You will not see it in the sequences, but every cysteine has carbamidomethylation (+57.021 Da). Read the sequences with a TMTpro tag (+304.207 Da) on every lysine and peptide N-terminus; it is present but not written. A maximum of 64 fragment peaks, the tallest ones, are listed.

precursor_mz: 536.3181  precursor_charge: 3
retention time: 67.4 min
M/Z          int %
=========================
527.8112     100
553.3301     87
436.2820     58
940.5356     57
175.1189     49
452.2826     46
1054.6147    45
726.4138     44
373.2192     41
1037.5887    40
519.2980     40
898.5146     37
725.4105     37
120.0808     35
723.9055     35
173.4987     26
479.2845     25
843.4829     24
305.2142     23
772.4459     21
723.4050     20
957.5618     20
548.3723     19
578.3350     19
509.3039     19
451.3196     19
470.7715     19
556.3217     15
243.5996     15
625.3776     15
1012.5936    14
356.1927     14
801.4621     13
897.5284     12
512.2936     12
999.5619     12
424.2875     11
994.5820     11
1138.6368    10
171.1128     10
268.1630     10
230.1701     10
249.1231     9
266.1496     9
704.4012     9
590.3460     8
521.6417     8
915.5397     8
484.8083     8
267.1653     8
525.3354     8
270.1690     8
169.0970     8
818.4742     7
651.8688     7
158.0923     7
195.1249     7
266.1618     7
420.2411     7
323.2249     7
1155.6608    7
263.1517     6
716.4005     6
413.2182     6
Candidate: FTPPAFIRPTR
Match confidence: secure
Elemental formula: C70[13C]7H120N18[15N]2O17; Calculated mass: 1605.9316 Da; Precursor mass error: +0.5 ppm; Share of listed intensity explained: 59%; Cleavages seen: 6 of 10; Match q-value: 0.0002; Protein: PHD finger protein 24 (Phf24, A0A8I6GMB9); Organism: Rattus norvegicus; Precursor neutral mass: 1605.932 Da; Residues the ladder does not order: P4-A5, F6-R8, P9-T10
Identified fragments:
- immonium F, 120.0808
- y1-NH3, 158.0923
- internal PA, 169.0970
- y1, 175.1189
- internal PPA, 266.1496
- intact tag, 305.2142
- y3-NH3, 356.1927
- y3, 373.2192
- internal PPAF, 413.2182
- a1, 424.2875
- b1, 452.2826
- y8-NH3²⁺, 470.7715
- y8²⁺, 479.2845
- y4-NH3, 512.2936
- y9-NH3²⁺, 519.2980
- a2, 525.3354
- y9²⁺, 527.8112
- b2, 553.3301
- y10²⁺, 578.3350
- y5-NH3, 625.3776
- y6-NH3, 772.4459
- b5, 818.4742
- y7-NH3, 843.4829
- y8-NH3, 940.5356
- y8, 957.5618
- y9-NH3, 1037.5887
- y9, 1054.6147
- y10-NH3, 1138.6368
- y10, 1155.6608

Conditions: The sample derives from Rattus norvegicus. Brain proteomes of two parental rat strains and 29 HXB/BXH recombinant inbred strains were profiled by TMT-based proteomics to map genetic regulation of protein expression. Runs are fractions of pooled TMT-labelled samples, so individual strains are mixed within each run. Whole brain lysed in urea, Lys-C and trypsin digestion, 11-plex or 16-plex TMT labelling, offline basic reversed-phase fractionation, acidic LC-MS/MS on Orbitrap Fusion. Recorded for this sample: material: whole brain. Proteins were proteolysed with trypsin. Note that the data were acquired on Orbitrap Fusion with HCD fragmentation.